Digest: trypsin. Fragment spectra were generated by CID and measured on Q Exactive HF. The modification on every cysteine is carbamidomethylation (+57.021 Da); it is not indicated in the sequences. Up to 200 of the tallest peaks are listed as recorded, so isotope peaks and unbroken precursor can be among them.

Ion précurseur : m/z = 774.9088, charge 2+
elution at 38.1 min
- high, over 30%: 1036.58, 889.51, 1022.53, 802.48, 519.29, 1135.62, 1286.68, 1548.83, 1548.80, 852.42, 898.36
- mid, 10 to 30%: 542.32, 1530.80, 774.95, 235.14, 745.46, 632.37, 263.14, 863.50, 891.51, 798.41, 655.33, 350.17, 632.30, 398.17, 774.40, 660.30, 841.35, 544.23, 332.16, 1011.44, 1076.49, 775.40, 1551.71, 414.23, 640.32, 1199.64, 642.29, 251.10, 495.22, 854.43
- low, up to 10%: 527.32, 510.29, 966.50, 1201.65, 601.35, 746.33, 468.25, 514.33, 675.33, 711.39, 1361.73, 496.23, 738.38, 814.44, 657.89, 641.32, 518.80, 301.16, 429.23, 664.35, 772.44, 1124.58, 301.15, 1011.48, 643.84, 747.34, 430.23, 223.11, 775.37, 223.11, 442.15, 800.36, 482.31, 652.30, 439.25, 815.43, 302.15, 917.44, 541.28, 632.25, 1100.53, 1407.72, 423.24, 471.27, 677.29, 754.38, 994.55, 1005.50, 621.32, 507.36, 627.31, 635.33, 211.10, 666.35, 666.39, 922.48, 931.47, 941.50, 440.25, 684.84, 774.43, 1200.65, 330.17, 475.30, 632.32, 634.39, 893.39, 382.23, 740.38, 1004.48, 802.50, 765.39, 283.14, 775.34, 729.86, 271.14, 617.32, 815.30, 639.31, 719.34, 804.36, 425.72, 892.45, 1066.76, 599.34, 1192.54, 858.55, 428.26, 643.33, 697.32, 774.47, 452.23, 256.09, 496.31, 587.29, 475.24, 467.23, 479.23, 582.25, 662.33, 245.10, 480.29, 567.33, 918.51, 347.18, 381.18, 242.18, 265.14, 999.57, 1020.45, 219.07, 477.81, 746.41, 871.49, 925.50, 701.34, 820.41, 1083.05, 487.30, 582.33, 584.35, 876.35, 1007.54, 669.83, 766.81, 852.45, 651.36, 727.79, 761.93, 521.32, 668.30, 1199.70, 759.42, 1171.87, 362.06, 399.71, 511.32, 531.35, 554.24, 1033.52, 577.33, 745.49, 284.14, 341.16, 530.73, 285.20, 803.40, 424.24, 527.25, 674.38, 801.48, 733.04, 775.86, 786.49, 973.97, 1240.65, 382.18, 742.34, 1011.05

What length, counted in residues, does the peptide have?
Residues: 14.

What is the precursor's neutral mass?
Computed: 1547.803 Da. Method: (m/z − 1.00728) × 2.

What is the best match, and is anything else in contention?
  YVSYFSGLLSGSIR, probability 0.99

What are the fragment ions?
519.29 -> y5, 632.37 -> y6, 745.46 -> y7, 802.48 -> y8, 889.51 -> y9, 1036.58 -> y10, 518.80 -> y10²⁺, 1199.64 -> y11, 1286.68 -> y12, 643.84 -> y12²⁺, 263.14 -> b2, 350.17 -> b3, 660.30 -> b5, 804.36 -> b7, 917.44 -> b8, 871.49 -> y9-H2O, 635.33 -> y12-NH3²⁺, 332.16 -> b3-H2O, 495.22 -> b4-H2O, 642.29 -> b5-H2O, 235.14 -> a2, 632.30 -> a5, 1548.80 -> prec

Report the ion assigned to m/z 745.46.
m/z 745.46: y7, the last 7 residues (LLSGSIR), charge 1+.

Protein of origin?
Tensin-2 (Tns2, Q8CGB6), residues 283 to 296.

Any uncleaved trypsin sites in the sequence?
Missed sites: 0.

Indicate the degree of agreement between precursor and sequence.
Theoretical m/z = 774.9065, thus error = +3.0 ppm.